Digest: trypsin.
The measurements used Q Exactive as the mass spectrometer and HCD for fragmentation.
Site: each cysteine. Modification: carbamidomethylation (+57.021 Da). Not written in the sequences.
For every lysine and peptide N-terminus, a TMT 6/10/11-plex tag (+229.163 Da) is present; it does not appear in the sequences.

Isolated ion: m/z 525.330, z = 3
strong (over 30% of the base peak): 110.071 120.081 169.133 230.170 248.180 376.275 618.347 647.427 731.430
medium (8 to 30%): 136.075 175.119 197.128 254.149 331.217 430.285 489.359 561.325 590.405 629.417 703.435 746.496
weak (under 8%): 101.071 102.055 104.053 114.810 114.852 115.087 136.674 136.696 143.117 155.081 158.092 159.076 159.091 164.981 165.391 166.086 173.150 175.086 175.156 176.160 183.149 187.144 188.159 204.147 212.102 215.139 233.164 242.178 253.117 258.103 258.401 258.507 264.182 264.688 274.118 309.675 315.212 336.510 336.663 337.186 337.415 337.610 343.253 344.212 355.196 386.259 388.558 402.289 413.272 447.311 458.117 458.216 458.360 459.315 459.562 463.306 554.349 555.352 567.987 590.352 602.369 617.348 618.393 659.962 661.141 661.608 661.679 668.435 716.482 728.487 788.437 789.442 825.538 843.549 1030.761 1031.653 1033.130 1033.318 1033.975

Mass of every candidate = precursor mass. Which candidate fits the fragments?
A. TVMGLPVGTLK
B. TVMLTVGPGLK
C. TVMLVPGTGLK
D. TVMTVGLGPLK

Candidate A: TVMGLPVGTLK.

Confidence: near certain
Fragment annotation: y(1) = 376.275; y(2) = 489.359; y(3) = 590.405; y(4) = 647.427; y(5) = 746.496; y(6) = 843.549; b(1) = 331.217; b(2) = 430.285; b(3) = 561.325; b(4) = 618.347; b(5) = 731.430; y(4)-H2O = 629.417; y(4)-H2O++ = 315.212; y(5)-H2O = 728.487; y(6)-H2O = 825.538; y(6)-H2O++ = 413.272; a(2) = 402.289; a(4) = 590.352; a(5) = 703.435; int GT = 159.076; int PV-CO = 169.133; int TL-CO = 187.144; int PV = 197.128; int TL = 215.139; int PVG = 254.149; int PVGT = 355.196; imm M = 104.053; tag ion = 230.170